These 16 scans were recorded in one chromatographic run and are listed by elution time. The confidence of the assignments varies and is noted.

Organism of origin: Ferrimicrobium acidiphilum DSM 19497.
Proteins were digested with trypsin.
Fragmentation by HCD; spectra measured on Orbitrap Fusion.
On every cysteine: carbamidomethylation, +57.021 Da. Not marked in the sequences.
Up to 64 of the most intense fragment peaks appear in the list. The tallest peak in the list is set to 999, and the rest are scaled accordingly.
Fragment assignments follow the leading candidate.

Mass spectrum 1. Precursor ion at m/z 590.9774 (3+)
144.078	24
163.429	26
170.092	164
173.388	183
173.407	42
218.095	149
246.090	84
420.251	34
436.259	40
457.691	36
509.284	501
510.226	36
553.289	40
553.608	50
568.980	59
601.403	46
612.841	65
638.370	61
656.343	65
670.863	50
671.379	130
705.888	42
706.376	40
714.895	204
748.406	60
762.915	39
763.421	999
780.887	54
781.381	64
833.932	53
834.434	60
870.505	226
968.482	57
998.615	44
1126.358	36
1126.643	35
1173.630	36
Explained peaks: y15++ at 763.421, y15+++ at 509.284, y8 at 870.505, y14++ at 714.895, a2 at 218.095, y13++ at 671.379, b2 at 246.090, y5 at 601.403, y14-H2O++ at 705.888, y14-NH3++ at 706.376
Proposed peptide: NMPSGSAQKPGDVLITR, probable
Molecular formula: C74H127N23O25S | Calculated mass: 1769.9094 Da | Mass error: +0.5 ppm | Matched intensity: 62%

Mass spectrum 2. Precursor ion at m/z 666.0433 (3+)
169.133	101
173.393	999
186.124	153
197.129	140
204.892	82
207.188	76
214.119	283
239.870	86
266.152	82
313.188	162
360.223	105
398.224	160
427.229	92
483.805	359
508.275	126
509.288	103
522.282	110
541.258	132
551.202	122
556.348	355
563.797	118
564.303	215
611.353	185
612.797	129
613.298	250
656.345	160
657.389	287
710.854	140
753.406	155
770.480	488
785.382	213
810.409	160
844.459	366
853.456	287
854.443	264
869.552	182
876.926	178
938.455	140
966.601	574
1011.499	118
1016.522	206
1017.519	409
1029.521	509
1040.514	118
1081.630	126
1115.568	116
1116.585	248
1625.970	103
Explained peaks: y9 at 966.601, b11 at 1029.521, y7 at 770.480, y9++ at 483.805, y5 at 556.348, y6 at 657.389, b12++ iso1 at 564.303, b7 at 611.353, y8 at 869.552, VVN internal at 313.188, b9-H2O++ at 398.224, y10 at 1081.630, b12++ at 563.797, y3 at 360.223
Proposed peptide: SAGKPAVTTTDPVLTPVVNK with an M+1 precursor, probable
Molecular formula: C88H151N23O29 | Calculated mass: 1994.1048 Da | Matched intensity: 37%

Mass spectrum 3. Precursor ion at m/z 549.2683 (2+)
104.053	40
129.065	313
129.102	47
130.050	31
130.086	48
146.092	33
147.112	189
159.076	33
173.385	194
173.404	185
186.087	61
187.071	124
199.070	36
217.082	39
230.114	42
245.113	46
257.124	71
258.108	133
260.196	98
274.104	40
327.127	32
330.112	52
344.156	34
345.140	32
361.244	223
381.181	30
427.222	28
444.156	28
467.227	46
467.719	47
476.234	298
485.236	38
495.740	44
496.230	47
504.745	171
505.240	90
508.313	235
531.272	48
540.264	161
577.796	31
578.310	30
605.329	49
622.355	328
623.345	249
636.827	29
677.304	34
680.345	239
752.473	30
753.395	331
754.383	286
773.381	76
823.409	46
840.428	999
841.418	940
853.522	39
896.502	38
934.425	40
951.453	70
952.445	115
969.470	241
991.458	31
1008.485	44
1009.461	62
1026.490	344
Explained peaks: y7 at 840.428, y9 at 1026.490, y6 at 753.395, y5 at 622.355, b2 at 129.065, y8-H2O++ at 476.234, y8 at 969.470, y4 at 508.313, y3 at 361.244, y1 at 147.112, y9-H2O++ at 504.745, precursor-H2O++ at 540.264, b3 at 258.108, GQ[Deamidated] internal at 187.071, y8-NH3 at 952.445, y2 at 260.196, y9-NH3++ at 505.240, y8-H2O at 951.453, y9-NH3 at 1009.461, y5-NH3 at 605.329, y1-NH3 at 130.086, y1-H2O at 129.102, y9-H2O at 1008.485, a3 at 230.114, GQ[Deamidated]S internal at 274.104, imm M at 104.053, Q[Deamidated]S internal at 217.082, y8++ at 485.236, Q[Deamidated]S-H2O internal at 199.070, GQ[Deamidated]-CO internal at 159.076, b4 at 345.140, b4-H2O at 327.127
Proposed peptide: AGQ[Deamidated]SMNFTLK, probable; AGQSMN[Deamidated]FTLK, outside chance
Localization is not certain.
Molecular formula: C47H76N12O16S | Calculated mass: 1096.5223 Da | Mass error: -0.2 ppm | Matched intensity: 61%

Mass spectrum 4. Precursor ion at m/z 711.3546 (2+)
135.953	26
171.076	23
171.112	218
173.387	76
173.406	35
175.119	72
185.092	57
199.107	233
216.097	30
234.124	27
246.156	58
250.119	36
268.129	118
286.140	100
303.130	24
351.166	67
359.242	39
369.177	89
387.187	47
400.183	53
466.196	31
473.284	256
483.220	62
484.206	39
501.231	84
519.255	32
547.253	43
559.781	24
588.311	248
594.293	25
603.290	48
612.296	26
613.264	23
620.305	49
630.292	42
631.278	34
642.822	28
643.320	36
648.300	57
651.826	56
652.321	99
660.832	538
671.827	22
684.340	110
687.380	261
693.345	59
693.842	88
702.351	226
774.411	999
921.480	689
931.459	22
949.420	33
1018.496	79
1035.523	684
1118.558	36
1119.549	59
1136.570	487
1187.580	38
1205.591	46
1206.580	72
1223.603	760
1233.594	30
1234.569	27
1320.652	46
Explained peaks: y7 at 774.411, y11 at 1223.603, y8 at 921.480, y9 at 1035.523, y12++ at 660.832, y10 at 1136.570, y6 at 687.380, y4 at 473.284, y5 at 588.311, b2 at 199.107, precursor-H2O++ at 702.351, a2 at 171.112, b3-H2O at 268.129, b3 at 286.140, y12-NH3++ at 652.321, b4-H2O at 369.177, b5 at 501.231, y9-NH3 at 1018.496, y11-NH3 at 1206.580, y1 at 175.119, b5-H2O at 483.220, y10-NH3 at 1119.549, y2 at 246.156, b6 at 648.300, PS internal at 185.092, y12-H2O++ at 651.826, PSTN internal at 400.183, a6 at 620.305, b4 at 387.187, y12 at 1320.652, y11-H2O at 1205.591, PSTNF internal at 547.253, b6-H2O at 630.292, b5-NH3 at 484.206, y3 at 359.242, y10-H2O at 1118.558, b6-NH3 at 631.278, b9 at 949.420, TN internal at 216.097, STN internal at 303.130, y10-H2O++ at 559.781
Proposed peptide: TPSTNFSVDNLAR, secure
Molecular formula: C60H96N18O22 | Calculated mass: 1420.6947 Da | Mass error: -0.0 ppm | Matched intensity: 89%

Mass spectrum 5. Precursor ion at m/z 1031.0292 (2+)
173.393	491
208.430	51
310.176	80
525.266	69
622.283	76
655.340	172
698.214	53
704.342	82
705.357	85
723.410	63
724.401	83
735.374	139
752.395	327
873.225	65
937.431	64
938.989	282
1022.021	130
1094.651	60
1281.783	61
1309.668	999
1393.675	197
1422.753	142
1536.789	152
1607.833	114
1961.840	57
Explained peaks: y13 at 1309.668, b8 at 752.395, y19++ at 938.989, y13++ at 655.340, y15 at 1536.789, y14 at 1422.753, b8-NH3 at 735.374, precursor-H2O++ at 1022.021, y16 at 1607.833, a8 at 724.401, y2 at 310.176, b7-NH3 at 622.283, b6 at 525.266, y7 at 723.410
Proposed peptide: PSPTAANLPDTTTAGAVSVYK, probable
Molecular formula: C90H145N23O32 | Calculated mass: 2060.0426 Da | Mass error: +0.6 ppm | Matched intensity: 69%

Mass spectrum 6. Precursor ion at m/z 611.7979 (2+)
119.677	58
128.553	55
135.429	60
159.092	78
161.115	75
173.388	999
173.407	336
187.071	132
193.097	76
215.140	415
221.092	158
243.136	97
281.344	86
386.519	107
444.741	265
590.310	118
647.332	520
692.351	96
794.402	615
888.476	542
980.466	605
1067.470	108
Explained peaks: y8 at 794.402, y10 at 980.466, y7 at 647.332, a2 at 215.140, GE internal at 187.071, y6 at 590.310, b2 at 243.136
Proposed peptide: EIGEFGGMAVGR, probable
Molecular formula: C52H83N15O17S | Calculated mass: 1221.5812 Da | Mass error: +0.0 ppm | Matched intensity: 45%

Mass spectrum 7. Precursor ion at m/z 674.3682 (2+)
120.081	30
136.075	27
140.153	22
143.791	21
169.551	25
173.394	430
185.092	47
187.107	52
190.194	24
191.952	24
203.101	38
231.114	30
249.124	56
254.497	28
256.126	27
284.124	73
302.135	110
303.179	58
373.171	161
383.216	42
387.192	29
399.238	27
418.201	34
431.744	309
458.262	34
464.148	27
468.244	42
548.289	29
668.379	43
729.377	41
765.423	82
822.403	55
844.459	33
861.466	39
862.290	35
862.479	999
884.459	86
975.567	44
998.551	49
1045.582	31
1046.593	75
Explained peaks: y8 at 862.479, y8++ at 431.744, b4 at 373.171, b3 at 302.135, y7 at 765.423, y10 at 1046.593, b3-H2O at 284.124, SV internal at 187.107, y9 at 975.567, y6 at 668.379, b5-H2O at 468.244, y7++ at 383.216, y8-H2O at 844.459
Proposed peptide: DSVALPPGPELPR, probable
Molecular formula: C60H98N16O19 | Calculated mass: 1346.7194 Da | Mass error: +1.8 ppm | Matched intensity: 60%

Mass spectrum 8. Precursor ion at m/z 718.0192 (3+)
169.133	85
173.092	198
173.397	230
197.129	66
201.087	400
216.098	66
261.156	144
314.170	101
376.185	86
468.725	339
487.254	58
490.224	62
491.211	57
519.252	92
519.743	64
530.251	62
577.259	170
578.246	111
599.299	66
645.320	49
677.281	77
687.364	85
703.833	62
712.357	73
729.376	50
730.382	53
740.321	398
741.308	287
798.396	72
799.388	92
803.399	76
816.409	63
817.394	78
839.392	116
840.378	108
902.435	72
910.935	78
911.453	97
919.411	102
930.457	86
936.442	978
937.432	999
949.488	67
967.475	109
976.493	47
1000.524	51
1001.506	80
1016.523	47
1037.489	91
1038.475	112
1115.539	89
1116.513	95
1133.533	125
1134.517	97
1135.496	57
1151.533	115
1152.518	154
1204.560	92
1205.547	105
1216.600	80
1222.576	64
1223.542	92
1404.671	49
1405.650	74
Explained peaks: y8 at 936.442, b2 at 201.087, y6 at 740.321, y8++ at 468.725, a2 at 173.092, y5 at 577.259, y2 at 261.156, y10-H2O at 1133.533, y7 at 839.392, y10 at 1151.533, y18-H2O++ at 967.475, y11-NH3 at 1205.547, y8-NH3 at 919.411, b3 at 314.170, y10-NH3 at 1134.517, y9++ at 519.252, b8-H2O at 799.388, y11-H2O at 1204.560, y9 at 1037.489, b11 at 1115.539, y3 at 376.185, PV-CO internal at 169.133, b12 at 1216.600, b10 at 1001.506, y17-H2O++ at 910.935, b8 at 817.394, y15-NH3++ at 803.399, y13-NH3 at 1405.650, b7-H2O at 712.357, PV internal at 197.129, NT internal at 216.098, y11 at 1222.576, y4 at 490.224, b5 at 530.251, y13-H2O at 1404.671, y18++ at 976.493
Proposed peptide: AELN[Deamidated]TSLSLANTPVYSNN[Deamidated]NK, uncertain; AELNTSLSLAN[Deamidated]TPVYSNN[Deamidated]NK, outside chance
Localization is not certain.

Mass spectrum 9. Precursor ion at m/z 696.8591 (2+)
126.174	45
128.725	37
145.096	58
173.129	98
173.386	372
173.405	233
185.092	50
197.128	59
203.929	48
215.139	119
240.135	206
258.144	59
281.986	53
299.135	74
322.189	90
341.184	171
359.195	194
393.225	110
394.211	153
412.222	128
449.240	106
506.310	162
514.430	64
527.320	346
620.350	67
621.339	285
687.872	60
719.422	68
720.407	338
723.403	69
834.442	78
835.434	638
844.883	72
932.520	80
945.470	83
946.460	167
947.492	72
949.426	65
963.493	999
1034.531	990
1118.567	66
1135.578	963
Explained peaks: y8 at 963.493, y9 at 1034.531, y10 at 1135.578, y7 at 835.434, y6 at 720.407, y5 at 621.339, b3-H2O at 240.135, b4 at 359.195, b4-H2O at 341.184, y8-NH3 at 946.460, y4 at 506.310, b5-H2O at 412.222, IT internal at 215.139, y3 at 393.225, y2 at 322.189, IT-H2O internal at 197.128, b3 at 258.144
Proposed peptide: GSITAQDVN[Deamidated]LAFR, secure
Molecular formula: C60H97N17O21 | Calculated mass: 1391.7045 Da | Mass error: -0.6 ppm | Matched intensity: 69%

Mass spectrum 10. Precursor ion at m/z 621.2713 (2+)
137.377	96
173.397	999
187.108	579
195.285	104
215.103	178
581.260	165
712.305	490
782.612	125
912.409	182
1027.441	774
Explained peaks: y8 at 1027.441, a2 at 187.108, y5 at 712.305, y7 at 912.409, b2 at 215.103, y4 at 581.260
Proposed peptide: DVDSLMESW[Dioxidation]K, uncertain

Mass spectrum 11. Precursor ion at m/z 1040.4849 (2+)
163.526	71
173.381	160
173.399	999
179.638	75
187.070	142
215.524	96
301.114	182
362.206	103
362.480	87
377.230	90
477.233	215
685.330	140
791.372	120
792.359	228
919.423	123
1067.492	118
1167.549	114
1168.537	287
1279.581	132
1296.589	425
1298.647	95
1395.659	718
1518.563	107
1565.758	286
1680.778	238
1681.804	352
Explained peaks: y12 at 1395.659, y11 at 1296.589, y10 at 1168.537, y14 at 1565.758, y15 at 1680.778, y7 at 792.359, y5 at 477.233, b3 at 301.114, b2 at 187.070, y11-NH3 at 1279.581, y9 at 1067.492, y4 at 362.206
Proposed peptide: GENVDGIVQTFQWQ[Deamidated]N[Deamidated]GGTK, uncertain; GENVDGIVQTFQ[Deamidated]WQN[Deamidated]GGTK, outside chance; GENVDGIVQ[Deamidated]TFQWQN[Deamidated]GGTK, outside chance
Localization is not certain.

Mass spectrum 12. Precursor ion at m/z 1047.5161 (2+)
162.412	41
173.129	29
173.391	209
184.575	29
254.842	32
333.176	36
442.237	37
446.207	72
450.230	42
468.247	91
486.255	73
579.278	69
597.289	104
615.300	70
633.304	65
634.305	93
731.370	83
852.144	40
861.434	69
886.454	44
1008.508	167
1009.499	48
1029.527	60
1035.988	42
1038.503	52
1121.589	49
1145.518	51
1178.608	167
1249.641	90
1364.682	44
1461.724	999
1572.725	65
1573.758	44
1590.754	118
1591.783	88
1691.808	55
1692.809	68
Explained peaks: y14 at 1461.724, y9 at 1008.508, y11 at 1178.608, y15 at 1590.754, y6 at 634.305, y12 at 1249.641, y14++ at 731.370, b5-H2O at 486.255, b6-H2O at 615.300, y8 at 861.434, y16 iso1 at 1692.809, b6 at 633.304, y15-H2O at 1572.725, y16 at 1691.808, precursor-H2O++ at 1038.503, y10 at 1121.589, y13 at 1364.682, y15-NH3 at 1573.758, a2 at 173.129
Proposed peptide: SLTTTEPDAGIFNIDSN[Deamidated]GLK, probable
Molecular formula: C90H144N22O35 | Calculated mass: 2093.0164 Da | Mass error: +0.6 ppm | Matched intensity: 68%

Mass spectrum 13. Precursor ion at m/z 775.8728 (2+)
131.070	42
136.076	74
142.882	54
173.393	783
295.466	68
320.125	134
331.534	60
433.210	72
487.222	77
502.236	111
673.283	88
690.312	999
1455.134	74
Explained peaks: y6 at 690.312, b3 at 320.125, b5-H2O at 502.236, y6-NH3 at 673.283, PPEY internal at 487.222, imm Y at 136.076, b4 at 433.210
Proposed peptide: DGFISIEVPPEYAN, uncertain

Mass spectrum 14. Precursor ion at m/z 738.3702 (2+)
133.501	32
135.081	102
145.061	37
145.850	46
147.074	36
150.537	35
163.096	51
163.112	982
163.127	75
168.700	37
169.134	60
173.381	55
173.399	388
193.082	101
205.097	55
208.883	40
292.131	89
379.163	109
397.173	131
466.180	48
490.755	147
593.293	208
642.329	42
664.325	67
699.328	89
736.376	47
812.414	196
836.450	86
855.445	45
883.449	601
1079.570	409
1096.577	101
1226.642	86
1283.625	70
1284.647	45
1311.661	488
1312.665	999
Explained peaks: b7 at 883.449, b9 at 1079.570, y6 at 593.293, b6 at 812.414, b8++ at 490.755, y4 at 397.173, y4-H2O at 379.163, y2 at 193.082, FGS internal at 292.131, b5 at 699.328, b10 at 1226.642, y7 at 664.325, b11++ at 642.329
Proposed peptide: FLHDWLAPVFGSS, secure
Molecular formula: C72H98N16O18 | Calculated mass: 1474.7245 Da | Mass error: +0.9 ppm | Matched intensity: 36%

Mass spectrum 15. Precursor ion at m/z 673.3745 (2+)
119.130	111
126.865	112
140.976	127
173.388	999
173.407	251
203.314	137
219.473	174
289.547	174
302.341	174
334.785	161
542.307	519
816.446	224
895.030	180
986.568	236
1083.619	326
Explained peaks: y9++ at 542.307, y9 at 1083.619, y8 at 986.568, y6 at 816.446
Proposed peptide: VYPGLGWVLWR, probable
Molecular formula: C68H96N16O13 | Calculated mass: 1344.7343 Da | Mass error: +0.1 ppm | Matched intensity: 33%

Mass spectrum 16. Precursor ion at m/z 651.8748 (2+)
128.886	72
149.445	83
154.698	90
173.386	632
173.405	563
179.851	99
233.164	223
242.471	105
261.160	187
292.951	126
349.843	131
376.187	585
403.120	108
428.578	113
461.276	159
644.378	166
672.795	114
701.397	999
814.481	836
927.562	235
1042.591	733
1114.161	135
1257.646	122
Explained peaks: y7 at 701.397, y8 at 814.481, y10 at 1042.591, b3 at 376.187, y9 at 927.562, a2 at 233.164, b2 at 261.160, y6 at 644.378
Proposed peptide: IFDILGGLLGQ[Deamidated]R, favoured